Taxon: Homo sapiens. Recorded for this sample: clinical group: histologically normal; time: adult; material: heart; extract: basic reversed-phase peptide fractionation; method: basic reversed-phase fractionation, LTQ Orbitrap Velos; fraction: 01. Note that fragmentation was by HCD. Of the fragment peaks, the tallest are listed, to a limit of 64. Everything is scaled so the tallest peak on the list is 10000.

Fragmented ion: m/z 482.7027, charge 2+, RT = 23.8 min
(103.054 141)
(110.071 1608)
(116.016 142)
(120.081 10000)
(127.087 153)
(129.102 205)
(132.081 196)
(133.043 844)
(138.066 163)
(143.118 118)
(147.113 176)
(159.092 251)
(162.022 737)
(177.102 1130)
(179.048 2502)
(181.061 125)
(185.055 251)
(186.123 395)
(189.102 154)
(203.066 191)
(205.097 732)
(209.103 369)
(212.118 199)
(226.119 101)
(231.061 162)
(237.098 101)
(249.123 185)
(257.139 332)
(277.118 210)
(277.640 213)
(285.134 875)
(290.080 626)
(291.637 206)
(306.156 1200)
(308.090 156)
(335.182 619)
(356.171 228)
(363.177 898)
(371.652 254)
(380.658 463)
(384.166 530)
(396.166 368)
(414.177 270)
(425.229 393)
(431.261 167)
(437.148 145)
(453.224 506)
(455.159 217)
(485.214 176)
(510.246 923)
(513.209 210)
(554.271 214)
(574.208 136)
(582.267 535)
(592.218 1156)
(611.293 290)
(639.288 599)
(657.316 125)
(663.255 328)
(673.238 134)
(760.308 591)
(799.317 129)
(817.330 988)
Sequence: FGPAHFEC[+57.0215] (firm, 99%)
Chemical formula: C44H57N11O12S
Theoretical neutral mass: 963.3909 Da
Mass error: -0.0 ppm
Protein: Titin (TTN, Q8WZ42)
Observed mass: 963.391 Da
Order not fixed by the main ion series: none
Peak annotations: {"imm(H)": 110.07, "imm(F)": 120.08, "imm(C(cam))": 133.04, "a2+": 177.10, "y1+": 179.05, "b2+": 205.10, "int(AH)": 209.10, "int(GPA)": 226.12, "int(FE-CO)": 249.12, "int(HF-CO)": 257.14, "int(FE)": 277.12, "int(HF)": 285.13, "y2-H2O+": 290.08, "int(PAH)": 306.16, "y2+": 308.09, "int(AHF)": 356.17, "int(GPAH)": 363.18, "y6-H2O++": 371.65, "y6++": 380.66, "int(HFE-H2O)": 396.17, "int(HFE)": 414.18, "y3-H2O+": 437.15, "int(PAHF)": 453.22, "y3+": 455.16, "int(AHFE)": 485.21, "b5+": 510.25, "y4-H2O+": 574.21, "int(PAHFE)": 582.27, "y4+": 592.22, "b6+": 657.32, "y5+": 663.26, "y6+": 760.31, "y7-H2O+": 799.32, "y7+": 817.33}